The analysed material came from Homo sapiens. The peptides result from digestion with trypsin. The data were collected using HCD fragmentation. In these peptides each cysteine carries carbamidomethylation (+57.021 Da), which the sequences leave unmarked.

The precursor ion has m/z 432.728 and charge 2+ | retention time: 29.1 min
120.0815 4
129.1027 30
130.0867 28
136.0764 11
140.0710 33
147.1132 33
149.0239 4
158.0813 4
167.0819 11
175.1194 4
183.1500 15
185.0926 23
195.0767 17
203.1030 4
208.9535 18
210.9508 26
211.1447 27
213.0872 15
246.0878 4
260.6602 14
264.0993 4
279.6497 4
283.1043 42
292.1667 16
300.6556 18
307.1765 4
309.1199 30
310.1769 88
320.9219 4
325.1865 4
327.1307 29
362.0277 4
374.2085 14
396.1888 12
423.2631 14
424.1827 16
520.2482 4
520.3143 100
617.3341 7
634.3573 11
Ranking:
- ETNPLYK (high, 99%)
Elemental formula: C39H61N9O13
Bonds covered: 5 of 6
Residues the ladder does not order: E1-T2
Fragment matches:
ion	m/z
y1-H2O	129.1027
y1-NH3	130.0867
imm(Y)	136.0764
y1	147.1132
int. PL-CO	183.1500
a2	203.1030
int. PL	211.1447
b2-H2O	213.0872
y4^2	260.6602
y2-H2O	292.1667
y2	310.1769
int. NPL	325.1865
b3-H2O	327.1307
int. PLY	374.2085
y3	423.2631
b4-H2O	424.1827
y4	520.3143
y5-NH3	617.3341
y5	634.3573